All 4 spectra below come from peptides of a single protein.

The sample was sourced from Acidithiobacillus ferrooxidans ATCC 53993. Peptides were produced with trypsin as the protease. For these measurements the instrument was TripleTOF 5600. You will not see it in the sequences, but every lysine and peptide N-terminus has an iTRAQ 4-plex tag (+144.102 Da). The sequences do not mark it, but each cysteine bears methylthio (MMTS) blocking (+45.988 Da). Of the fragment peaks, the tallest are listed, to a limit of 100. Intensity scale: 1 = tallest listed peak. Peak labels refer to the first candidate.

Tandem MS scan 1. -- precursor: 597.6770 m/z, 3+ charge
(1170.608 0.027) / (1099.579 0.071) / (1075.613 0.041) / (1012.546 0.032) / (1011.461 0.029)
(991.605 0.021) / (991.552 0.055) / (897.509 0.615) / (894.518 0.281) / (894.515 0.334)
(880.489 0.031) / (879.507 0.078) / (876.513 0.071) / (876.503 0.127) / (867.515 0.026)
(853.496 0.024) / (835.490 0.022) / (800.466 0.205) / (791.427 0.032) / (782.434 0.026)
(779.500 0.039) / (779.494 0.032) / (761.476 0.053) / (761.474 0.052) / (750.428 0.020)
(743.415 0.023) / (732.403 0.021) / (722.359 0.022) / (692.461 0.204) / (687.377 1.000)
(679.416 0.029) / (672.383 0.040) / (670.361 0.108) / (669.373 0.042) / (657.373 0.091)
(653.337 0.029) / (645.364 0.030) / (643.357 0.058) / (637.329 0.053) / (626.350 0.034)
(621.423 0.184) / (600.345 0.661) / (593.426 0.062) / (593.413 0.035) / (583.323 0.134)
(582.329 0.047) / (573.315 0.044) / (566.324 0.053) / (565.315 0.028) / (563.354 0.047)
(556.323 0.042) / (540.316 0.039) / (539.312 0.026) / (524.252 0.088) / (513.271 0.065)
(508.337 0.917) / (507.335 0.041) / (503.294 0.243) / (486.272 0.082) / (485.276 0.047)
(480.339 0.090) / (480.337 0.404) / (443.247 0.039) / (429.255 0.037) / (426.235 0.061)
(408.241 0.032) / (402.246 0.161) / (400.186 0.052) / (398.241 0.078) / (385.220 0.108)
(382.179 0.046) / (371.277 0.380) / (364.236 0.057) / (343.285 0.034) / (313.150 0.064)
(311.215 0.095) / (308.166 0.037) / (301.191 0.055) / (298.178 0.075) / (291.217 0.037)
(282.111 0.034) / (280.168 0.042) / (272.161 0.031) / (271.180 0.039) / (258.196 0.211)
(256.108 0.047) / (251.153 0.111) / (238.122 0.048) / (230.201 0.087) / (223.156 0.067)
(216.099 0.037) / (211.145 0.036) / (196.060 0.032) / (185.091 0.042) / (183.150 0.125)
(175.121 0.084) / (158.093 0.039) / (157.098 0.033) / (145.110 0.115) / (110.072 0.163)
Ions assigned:
| m/z | ion |
|---|---|
| 110.072 | immonium H |
| 145.110 | tag ion |
| 157.098 | internal-SP-CO |
| 158.093 | y1-NH3 |
| 175.121 | y1 |
| 183.150 | internal-PI-CO |
| 185.091 | internal-SP |
| 211.145 | internal-PI |
| 216.099 | internal-TGG |
| 223.156 | internal-IH-CO |
| 230.201 | a1 |
| 251.153 | internal-IH |
| 258.196 | b1 |
| 271.180 | y2-NH3 |
| 272.161 | internal-LAS |
| 280.168 | internal-PIS-H2O |
| 298.178 | internal-PIS |
| 311.215 | b4^2 |
| 313.150 | internal-PTGG |
| 343.285 | a2 |
| 364.236 | internal-IHL |
| 371.277 | b2 |
| 385.220 | y4-NH3 |
| 402.246 | y4 |
| 426.235 | internal-PTGGL |
| 480.339 | a3 |
| 485.276 | y5-H2O |
| 486.272 | y5-NH3 |
| 503.294 | y5 |
| 508.337 | b3 |
| 582.329 | y6-H2O |
| 583.323 | y6-NH3 |
| 593.426 | a4 |
| 600.345 | y6 |
| 621.423 | b4 |
| 669.373 | y7-H2O |
| 670.361 | y7-NH3 |
| 687.377 | y7 |
| 692.461 | b5 |
| 743.415 | b14-H2O^2 |
| 761.476 | b6-H2O |
| 779.494 | b6 |
| 800.466 | y8 |
| 876.503 | b7-H2O |
| 879.507 | y9-H2O |
| 880.489 | y9-NH3 |
| 894.515 | b7 |
| 897.509 | y9 |
| 991.552 | b8 |
| 1012.546 | y10 |
| 1099.579 | y11 |
| 1170.608 | y12 |
Possible peptides:
- IIHLASDPISPTGGLR, probability 99%

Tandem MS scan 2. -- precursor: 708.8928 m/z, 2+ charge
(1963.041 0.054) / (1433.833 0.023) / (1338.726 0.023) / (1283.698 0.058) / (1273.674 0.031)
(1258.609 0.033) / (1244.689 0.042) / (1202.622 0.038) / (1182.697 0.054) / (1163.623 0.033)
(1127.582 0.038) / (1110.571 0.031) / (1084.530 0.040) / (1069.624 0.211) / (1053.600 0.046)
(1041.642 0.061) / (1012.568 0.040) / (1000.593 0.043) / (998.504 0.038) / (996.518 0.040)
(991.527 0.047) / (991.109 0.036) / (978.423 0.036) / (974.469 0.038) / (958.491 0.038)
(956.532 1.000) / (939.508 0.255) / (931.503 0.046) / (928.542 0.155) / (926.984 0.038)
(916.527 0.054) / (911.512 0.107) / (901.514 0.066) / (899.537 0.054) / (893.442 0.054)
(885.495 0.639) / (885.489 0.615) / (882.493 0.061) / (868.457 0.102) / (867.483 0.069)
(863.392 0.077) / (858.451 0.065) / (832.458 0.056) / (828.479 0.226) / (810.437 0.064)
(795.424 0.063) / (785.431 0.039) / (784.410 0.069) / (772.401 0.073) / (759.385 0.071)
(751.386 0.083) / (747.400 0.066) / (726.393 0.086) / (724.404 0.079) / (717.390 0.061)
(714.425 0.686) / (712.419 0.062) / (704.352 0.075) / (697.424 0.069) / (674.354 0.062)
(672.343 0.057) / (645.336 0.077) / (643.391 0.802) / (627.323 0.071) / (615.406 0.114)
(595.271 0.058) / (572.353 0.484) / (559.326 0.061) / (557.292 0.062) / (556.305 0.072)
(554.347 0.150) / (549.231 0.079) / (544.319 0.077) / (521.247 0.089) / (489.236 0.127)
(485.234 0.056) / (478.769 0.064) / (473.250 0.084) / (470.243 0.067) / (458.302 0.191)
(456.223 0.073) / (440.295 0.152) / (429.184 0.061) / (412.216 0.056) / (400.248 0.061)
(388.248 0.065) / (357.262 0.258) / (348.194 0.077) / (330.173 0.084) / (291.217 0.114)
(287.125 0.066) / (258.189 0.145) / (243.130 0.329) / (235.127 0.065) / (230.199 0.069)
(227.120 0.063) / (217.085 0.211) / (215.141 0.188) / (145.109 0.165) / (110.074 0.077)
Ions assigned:
| m/z | ion |
|---|---|
| 145.109 | tag ion |
| 217.085 | y2-H2O |
| 230.199 | a1 |
| 258.189 | b1 |
| 357.262 | b2 |
| 440.295 | b3-H2O |
| 458.302 | b3 |
| 554.347 | b4-H2O |
| 572.353 | b4 |
| 643.391 | b5 |
| 714.425 | b6 |
| 828.479 | b7 |
| 867.483 | b8-H2O |
| 868.457 | b8-NH3 |
| 885.489 | b8 |
| 939.508 | b9-NH3 |
| 956.532 | b9 |
| 1069.624 | b10 |
| 1182.697 | b11 |
Possible peptides:
- LVTNAANGAILES, probability 99%

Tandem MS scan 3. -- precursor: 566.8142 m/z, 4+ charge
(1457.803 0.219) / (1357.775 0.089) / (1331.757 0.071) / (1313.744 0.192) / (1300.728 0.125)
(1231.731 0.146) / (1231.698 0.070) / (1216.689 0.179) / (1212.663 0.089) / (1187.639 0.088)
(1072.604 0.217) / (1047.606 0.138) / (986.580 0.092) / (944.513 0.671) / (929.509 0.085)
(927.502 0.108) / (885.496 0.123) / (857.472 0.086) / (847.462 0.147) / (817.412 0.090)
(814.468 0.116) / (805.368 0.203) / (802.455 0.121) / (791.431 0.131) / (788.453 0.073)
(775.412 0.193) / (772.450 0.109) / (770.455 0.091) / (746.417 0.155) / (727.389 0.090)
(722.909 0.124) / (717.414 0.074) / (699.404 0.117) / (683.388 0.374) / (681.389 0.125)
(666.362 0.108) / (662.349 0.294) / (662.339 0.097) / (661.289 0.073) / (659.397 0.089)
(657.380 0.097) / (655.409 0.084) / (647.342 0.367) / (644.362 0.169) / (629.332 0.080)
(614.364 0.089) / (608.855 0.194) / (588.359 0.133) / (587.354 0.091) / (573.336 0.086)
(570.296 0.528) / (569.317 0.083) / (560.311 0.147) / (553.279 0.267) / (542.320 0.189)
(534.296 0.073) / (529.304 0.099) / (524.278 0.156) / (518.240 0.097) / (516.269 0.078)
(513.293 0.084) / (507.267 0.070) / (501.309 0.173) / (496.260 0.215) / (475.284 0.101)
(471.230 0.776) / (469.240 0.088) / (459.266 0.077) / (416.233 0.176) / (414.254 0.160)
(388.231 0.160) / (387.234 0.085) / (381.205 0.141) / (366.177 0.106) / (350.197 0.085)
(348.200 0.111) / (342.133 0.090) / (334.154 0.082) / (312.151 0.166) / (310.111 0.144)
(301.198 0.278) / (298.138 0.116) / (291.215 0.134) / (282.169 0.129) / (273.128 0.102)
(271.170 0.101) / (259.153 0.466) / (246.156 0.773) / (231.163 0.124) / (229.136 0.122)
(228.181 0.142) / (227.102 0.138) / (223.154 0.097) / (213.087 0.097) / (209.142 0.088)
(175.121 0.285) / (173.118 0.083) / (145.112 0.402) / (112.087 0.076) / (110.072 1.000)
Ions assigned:
| m/z | ion |
|---|---|
| 110.072 | immonium H |
| 112.087 | immonium R-NH3 |
| 175.121 | y1 |
| 259.153 | b1 |
| 271.170 | y2-NH3 |
| 312.151 | internal-PDV |
| 366.177 | internal-HLD |
| 471.230 | b3 |
| 501.309 | internal-LDK |
| 516.269 | b8-NH3^2 |
| 553.279 | b4-NH3 |
| 560.311 | y5 |
| 570.296 | b4 |
| 608.855 | y10^2 |
| 629.332 | y6-H2O |
| 647.342 | y6 |
| 657.380 | y11-H2O^2 |
| 666.362 | y11^2 |
| 683.388 | b5 |
| 722.909 | y12^2 |
| 746.417 | y7 |
| 791.431 | y13^2 |
| 847.462 | y8 |
| 927.502 | y9-NH3 |
| 944.513 | y9 |
| 1216.689 | y10 |
| 1313.744 | y11-H2O |
| 1331.757 | y11 |
Possible peptides:
- NPDVLHLDKPTVSGQSLR, probability 99%

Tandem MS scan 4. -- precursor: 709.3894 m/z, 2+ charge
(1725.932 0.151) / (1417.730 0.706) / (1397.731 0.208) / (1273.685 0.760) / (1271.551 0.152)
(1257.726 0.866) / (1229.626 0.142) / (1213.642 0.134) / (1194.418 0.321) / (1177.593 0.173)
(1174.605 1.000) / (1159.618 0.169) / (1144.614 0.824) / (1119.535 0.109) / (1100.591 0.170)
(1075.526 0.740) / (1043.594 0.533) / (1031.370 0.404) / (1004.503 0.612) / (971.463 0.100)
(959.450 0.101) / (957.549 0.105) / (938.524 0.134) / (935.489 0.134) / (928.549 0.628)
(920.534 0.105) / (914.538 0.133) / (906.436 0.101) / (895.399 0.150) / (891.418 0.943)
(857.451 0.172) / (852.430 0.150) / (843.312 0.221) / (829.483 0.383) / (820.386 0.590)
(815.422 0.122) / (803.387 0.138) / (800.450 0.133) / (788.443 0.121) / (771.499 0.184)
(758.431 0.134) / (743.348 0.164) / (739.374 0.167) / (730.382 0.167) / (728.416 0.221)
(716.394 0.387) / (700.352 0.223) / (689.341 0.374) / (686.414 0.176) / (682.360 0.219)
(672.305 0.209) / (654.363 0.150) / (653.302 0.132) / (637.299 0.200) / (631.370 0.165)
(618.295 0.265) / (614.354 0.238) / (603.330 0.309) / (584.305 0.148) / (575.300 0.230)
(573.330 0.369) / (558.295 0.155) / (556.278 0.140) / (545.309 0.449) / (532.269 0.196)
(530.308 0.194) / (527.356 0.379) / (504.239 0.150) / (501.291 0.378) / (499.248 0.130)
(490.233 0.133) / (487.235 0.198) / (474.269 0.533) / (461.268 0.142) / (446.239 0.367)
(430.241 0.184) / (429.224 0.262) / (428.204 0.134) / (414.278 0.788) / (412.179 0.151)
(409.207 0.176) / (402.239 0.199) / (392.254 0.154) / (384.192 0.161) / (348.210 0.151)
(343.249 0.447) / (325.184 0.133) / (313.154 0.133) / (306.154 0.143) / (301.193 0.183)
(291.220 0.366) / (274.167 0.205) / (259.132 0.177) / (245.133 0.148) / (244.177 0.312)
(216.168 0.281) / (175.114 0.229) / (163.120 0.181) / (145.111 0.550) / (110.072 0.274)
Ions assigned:
| m/z | ion |
|---|---|
| 145.111 | tag ion |
| 244.177 | b1 |
| 306.154 | y2 |
| 343.249 | b2 |
| 414.278 | b3 |
| 487.235 | y4-NH3 |
| 618.295 | y6 |
| 672.305 | y7-NH3 |
| 689.341 | y7 |
| 820.386 | y8 |
| 891.418 | y9 |
| 914.538 | b9 |
| 1004.503 | y10 |
| 1075.526 | y11 |
| 1174.605 | y12 |
Possible peptides:
- VVALAMAGGPTMR, probability 99%

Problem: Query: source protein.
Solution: Dihydroxy-acid dehydratase (ilvD, A0A2W1KKA0).

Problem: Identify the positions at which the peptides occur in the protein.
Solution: VVALAMAGGPTMR (236-248), NPDVLHLDKPTVSGQSLR (334-351), IIHLASDPISPTGGLR (364-379), LVTNAANGAILES (546-558).

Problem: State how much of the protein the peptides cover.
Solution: Covered residues: 60/558 (11%).